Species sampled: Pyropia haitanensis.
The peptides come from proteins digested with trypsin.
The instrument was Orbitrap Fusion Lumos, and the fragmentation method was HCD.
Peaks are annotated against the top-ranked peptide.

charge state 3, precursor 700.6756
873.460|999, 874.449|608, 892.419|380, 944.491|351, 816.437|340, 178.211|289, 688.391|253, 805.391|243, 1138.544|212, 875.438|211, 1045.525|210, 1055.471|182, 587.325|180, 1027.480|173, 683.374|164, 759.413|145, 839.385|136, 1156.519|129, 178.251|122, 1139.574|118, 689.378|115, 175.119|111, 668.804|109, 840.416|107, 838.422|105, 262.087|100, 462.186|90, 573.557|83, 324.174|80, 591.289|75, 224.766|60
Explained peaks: 873.460: y9, 892.419: b8, 944.491: y10, 816.437: y8, 805.391: b7, 1045.525: y11, 1055.471: b9, 587.325: y5, 1027.480: a9, 759.413: y7, 1156.519: b10, 175.119: y1
Suggested sequence: LRDEYGASYTAGGATQNAVR, probability 0.90
Chemical formula: C88H138N28O32
Calculated mass: 2099.0032 Da
Mass error: +0.8 ppm
Matched intensity: 53%
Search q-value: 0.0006
Stretches of unproven order: L1-A7, A14-T15, Q16-V19